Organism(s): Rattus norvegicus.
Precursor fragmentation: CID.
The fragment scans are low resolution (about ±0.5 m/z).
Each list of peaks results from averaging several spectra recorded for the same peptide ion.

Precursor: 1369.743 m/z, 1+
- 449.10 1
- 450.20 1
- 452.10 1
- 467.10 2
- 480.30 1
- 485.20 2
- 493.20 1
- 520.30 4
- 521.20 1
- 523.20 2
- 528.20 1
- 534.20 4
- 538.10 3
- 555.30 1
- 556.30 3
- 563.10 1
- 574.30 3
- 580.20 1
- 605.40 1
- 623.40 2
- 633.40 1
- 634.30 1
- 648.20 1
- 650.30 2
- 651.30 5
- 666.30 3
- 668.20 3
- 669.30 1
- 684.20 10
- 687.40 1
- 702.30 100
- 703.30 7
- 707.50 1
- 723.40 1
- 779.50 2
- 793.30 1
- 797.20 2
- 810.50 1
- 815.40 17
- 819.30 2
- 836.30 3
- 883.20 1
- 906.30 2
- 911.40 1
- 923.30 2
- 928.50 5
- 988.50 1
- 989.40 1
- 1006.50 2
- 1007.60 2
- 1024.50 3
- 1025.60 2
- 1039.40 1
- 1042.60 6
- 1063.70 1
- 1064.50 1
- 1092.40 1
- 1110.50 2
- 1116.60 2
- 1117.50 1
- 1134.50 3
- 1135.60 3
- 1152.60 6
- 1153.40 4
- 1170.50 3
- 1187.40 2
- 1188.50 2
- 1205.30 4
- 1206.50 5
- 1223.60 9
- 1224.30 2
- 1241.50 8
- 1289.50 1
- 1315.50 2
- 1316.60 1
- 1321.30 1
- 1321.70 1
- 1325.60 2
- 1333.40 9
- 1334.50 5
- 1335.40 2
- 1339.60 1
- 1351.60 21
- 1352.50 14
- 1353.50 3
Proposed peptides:
  GAAQNIIPASTGAAK - 0.99
Elemental formula: C58H100N18O20 | Bonds covered: 4 of 14 | Order not fixed by the main ion series: G1-A2, A3-N5, P8-K15
Peak identities:
mz,ion
702.30,y_8
815.40,y_9 +I
928.50,y_10 +I
1241.50,y_13 +AQN
684.20,y_8-18
1134.50,b_13-18
1223.60,b_14 or y_13-18
1351.60,precursor-18
703.30,y_8 13C